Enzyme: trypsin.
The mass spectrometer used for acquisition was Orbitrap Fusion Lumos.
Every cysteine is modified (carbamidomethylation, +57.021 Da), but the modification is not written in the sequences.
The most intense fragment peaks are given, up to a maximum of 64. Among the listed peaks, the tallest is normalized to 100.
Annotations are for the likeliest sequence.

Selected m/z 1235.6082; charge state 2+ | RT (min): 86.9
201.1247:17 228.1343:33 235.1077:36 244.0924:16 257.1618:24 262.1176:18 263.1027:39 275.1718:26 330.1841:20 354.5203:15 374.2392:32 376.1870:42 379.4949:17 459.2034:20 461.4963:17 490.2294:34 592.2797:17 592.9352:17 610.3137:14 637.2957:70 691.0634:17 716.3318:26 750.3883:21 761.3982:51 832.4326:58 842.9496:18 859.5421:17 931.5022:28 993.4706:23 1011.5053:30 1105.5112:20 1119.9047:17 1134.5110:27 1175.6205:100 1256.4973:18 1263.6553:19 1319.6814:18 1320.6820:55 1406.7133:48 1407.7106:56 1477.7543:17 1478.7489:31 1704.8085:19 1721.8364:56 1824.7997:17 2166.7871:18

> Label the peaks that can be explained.
275.1718 = y2 +QK, 374.2392 = y3 +V, 761.3982 = y6 +CQV, 832.4326 = y7 +A, 931.5022 = y8 +V, 1175.6205 = y10 +PF, 1319.6814 = y12 +GS, 1406.7133 = y13 +S, 1477.7543 = y14 +A, 263.1027 = b2 +DF, 376.1870 = b3 +I, 490.2294 = b4 +N, 637.2957 = b5 +F, 750.3883 = b6 +L, 993.4706 = b8 +NE, 257.1618 = y2-18, 1134.5110 = b10-17, 235.1077 = a2, 228.1343 = int(IN), 244.0924 = int(NE), 262.1176 = int(NF), 459.2034 = int(VACQ), 1407.7106 = y13+i, 1478.7489 = y14+i

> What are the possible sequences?
#1 DFINFLNEASGSPFVACQVVQK - 0.99

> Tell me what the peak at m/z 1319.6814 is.
The peak at m/z 1319.6814 is the ion y12, which here means the last 12 residues (GSPFVACQVVQK), charge 1+.

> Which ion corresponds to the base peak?
The ion at m/z 1175.6205 is y10, corresponding to the last 10 residues (PFVACQVVQK), charge 1+.

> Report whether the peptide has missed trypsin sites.
No.

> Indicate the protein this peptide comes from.
aspartyl aminopeptidase (EHI_106690, C4MBI8), residues 7 to 28.